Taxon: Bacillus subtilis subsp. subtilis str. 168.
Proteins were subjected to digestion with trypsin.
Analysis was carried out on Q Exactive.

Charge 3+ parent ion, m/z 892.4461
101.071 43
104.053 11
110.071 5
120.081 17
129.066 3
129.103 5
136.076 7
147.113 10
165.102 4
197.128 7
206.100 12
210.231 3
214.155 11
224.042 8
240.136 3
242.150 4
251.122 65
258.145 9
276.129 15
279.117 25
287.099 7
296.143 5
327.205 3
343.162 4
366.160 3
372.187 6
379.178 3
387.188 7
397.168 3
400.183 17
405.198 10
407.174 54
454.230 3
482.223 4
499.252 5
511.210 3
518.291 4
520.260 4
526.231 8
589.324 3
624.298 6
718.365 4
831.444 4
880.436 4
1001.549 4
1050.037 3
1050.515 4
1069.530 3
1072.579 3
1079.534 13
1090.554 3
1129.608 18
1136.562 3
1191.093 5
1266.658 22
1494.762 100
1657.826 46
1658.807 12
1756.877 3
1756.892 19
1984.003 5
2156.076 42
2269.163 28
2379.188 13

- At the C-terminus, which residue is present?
  Lysine, i.e. K.

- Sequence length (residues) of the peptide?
  24 residues in total.

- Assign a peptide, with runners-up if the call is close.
  MFQIGDNIVYPMHGAGIIEAIEEK - high

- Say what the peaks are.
  imm. Q = 101.071, imm. M = 104.053, imm. H = 110.071, imm. F = 120.081, internal GA = 129.066, y1-H2O = 129.103, imm. Y = 136.076, y1 = 147.113, internal QI-CO = 214.155, internal QI = 242.150, a2 = 251.122, y2-H2O = 258.145, b2 = 279.117, internal GDN = 287.099, internal NIV = 327.205, internal DNI = 343.162, internal PMH = 366.160, a3 = 379.178, y3-H2O = 387.188, internal MHGA = 397.168, internal IGDN = 400.183, y3 = 405.198, b3 = 407.174, y4 = 518.291, b4 = 520.260, y5 = 589.324, y6 = 718.365, y7 = 831.444, y9 = 1001.549, y19 2+ = 1050.037, y20-H2O 2+ = 1069.530, y10 = 1072.579, b20 2+ = 1079.534, y11 = 1129.608, y12 = 1266.658, y14 = 1494.762, y15 = 1657.826, y16 = 1756.892, y18 = 1984.003, y20 = 2156.076, y21 = 2269.163, y22-H2O = 2379.188

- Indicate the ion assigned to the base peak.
  m/z 1494.762 = y14; the last 14 residues (PMHGAGIIEAIEEK), charge 1+.

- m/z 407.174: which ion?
  At m/z 407.174 the ion is b3, which denotes the first 3 residues (MFQ), charge 1+.